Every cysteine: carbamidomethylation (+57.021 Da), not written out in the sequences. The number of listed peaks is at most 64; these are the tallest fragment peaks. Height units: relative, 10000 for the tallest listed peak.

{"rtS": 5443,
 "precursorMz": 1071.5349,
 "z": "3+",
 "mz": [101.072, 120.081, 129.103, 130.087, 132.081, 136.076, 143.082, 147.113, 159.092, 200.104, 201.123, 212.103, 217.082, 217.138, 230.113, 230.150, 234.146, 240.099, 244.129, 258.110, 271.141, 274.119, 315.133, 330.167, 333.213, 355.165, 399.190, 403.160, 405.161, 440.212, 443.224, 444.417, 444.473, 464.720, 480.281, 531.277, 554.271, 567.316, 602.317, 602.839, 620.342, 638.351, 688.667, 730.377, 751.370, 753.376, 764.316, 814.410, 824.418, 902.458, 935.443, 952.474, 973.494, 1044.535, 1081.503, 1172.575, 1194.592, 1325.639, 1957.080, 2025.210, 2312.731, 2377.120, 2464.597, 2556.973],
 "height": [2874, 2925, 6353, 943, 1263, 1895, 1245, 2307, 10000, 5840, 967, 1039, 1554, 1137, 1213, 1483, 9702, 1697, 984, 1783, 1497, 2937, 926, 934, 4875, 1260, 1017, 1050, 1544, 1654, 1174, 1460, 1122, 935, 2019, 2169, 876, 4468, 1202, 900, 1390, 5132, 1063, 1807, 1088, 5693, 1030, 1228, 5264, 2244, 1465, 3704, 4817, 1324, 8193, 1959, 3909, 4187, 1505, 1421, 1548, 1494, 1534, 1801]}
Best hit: TKETAAQTAAAQITDISWMIEQADASFVSK - 0.99
Chemical formula: C139H222N36O49S
Explained intensity: 82%
Bonds covered: 21 of 29
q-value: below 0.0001
Residues the ladder does not order: T1-K2, E3-A5, T8-A9, I13-D15, I16-W18
Matched peaks: Q immonium at 101.072, F immonium at 120.081, y1-H2O at 129.103, y1-NH3 at 130.087, int. AA at 143.082, y1 at 147.113, W immonium at 159.092, int. AQ at 200.104, int. IS at 201.123, int. QT-H2O at 212.103, int. TD at 217.082, int. QT at 230.113, b2 at 230.150, y2 at 234.146, int. EQ-H2O at 240.099, int. TAA at 244.129, int. EQ at 258.110, int. AAQ at 271.141, int. SW at 274.119, int. ITD at 330.167, y3 at 333.213, int. SWM at 405.161, b9-NH3²⁺ at 443.224, y4 at 480.281, b5 at 531.277, y5 at 567.316, b6 at 602.317, y6-H2O at 620.342, y6 at 638.351, b7 at 730.377, b15²⁺ at 751.370, y7 at 753.376, y8 at 824.418, b9 at 902.458, y9-NH3 at 935.443, y9 at 952.474, b10 at 973.494, b11 at 1044.535, y10 at 1081.503, b12 at 1172.575, y11 at 1194.592, y12 at 1325.639

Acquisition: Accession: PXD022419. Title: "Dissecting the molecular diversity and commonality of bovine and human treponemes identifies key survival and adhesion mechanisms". Recorded for this sample: material: cell pellet. Cleaved with trypsin. MS instrument: Q Exactive.